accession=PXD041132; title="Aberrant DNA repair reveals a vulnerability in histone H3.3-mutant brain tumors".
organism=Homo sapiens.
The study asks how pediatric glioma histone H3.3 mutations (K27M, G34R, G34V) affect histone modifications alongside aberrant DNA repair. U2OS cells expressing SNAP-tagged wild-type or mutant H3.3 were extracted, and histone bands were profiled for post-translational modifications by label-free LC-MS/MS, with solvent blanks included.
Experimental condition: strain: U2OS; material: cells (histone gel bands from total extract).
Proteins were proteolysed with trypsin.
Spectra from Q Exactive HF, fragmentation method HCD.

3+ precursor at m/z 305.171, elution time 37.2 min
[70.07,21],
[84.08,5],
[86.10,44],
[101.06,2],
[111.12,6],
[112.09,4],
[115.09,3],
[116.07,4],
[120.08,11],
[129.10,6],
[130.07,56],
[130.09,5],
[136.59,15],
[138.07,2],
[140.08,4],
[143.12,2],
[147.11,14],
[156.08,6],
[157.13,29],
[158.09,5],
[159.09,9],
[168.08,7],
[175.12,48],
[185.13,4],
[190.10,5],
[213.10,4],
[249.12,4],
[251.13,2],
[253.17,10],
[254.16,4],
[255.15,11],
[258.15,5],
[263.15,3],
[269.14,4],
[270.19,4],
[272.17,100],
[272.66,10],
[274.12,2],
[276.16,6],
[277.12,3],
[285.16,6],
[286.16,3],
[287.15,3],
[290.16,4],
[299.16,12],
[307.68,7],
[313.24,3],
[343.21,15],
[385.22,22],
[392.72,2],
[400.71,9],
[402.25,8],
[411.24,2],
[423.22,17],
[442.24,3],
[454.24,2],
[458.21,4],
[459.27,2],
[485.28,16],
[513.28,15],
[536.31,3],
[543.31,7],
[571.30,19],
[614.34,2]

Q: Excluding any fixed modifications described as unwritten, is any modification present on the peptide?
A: The answer is no.

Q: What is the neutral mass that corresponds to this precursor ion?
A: Applying (m/z − 1.00728) × 3 yields 912.491 Da.

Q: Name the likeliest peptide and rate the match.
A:
  LRDWAPR - 0.99

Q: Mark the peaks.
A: y(1) 175.12, y(2) 272.17, y(2)++ 136.59, y(3) 343.21, y(6)++ 400.71, b(2) 270.19, b(3) 385.22, b(4) 571.30, b(4)++ 286.16, y(1)-NH3 158.09, y(2)-H2O 254.16, y(2)-NH3 255.15, b(2)-NH3 253.17, a(4) 543.31, internal RDW 458.21, Imm-P 70.07, Imm-L/I 86.10, Imm-R-NH3 112.09, Imm-W 159.09